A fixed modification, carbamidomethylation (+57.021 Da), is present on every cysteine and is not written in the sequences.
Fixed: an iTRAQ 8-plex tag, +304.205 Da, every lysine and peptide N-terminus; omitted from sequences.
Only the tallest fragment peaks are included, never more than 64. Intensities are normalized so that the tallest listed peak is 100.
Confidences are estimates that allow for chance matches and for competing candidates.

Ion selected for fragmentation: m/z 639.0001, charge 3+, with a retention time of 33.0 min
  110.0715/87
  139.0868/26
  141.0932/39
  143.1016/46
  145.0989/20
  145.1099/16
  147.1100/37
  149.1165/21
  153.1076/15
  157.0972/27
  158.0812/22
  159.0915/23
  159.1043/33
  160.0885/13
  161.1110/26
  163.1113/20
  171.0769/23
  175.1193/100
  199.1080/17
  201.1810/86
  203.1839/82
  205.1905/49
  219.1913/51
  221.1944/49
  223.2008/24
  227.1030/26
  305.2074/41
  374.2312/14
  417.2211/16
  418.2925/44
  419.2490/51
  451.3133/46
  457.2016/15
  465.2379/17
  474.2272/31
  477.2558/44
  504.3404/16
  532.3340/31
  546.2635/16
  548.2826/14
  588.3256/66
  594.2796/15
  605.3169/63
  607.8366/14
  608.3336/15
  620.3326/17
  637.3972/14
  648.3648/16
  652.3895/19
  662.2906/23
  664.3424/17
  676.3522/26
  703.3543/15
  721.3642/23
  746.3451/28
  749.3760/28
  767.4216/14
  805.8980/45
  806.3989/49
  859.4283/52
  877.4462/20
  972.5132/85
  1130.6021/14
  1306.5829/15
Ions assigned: 175.1193 y1 +R | 588.3256 y4 +NWI | 703.3543 y5 +D | 465.2379 b1 +C | 594.2796 b2 +E | 664.3424 b6^2 | 721.3642 b7^2 +N | 805.8980 b8-NH3^2 | 159.0915 immonium W | 806.3989 b8-NH3^2+i
Likeliest peptide: CEEGKDNWIR (confidence 99%)
Modified residues: only the fixed ones; Chemical formula: C68[13C]14H131N23[15N]2O25S; Theoretical neutral mass: 1913.9879 Da; Mass error: -4.9 ppm; Bonds covered: 6 of 9; Neutral mass: 1913.978 Da
Likely also present: LLAEENQR (2+, m/z 638.86): 417.2211 y3 | 546.2635 y4 | 746.3451 y6 | 859.4283 y7

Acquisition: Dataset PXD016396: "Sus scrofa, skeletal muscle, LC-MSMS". The origin of the sample is Sus scrofa domesticus. Weaned piglets were fed a control diet (1.31% lysine), a lysine-deficient diet (0.83%), or a lysine-deficient diet followed by rescue with the control level, to test whether satellite cells and the mTORC1 pathway mediate lysine-driven muscle growth. Longissimus dorsi muscle from day 28 was analysed by 8-plex iTRAQ proteomics, with the three diet groups multiplexed in each run. Recorded for this sample: run type: fraction series; strain: Duroc x Landrace x Large White crossbred; material: longissimus dorsi skeletal muscle; multiplexed diets: control (1.31% lysine), lysine deficiency (0.83% lysine), lysine rescue, pooled reference; fraction: 8. Enzymatic digestion was performed using trypsin. MS instrument: Orbitrap Fusion | fragmentation: HCD.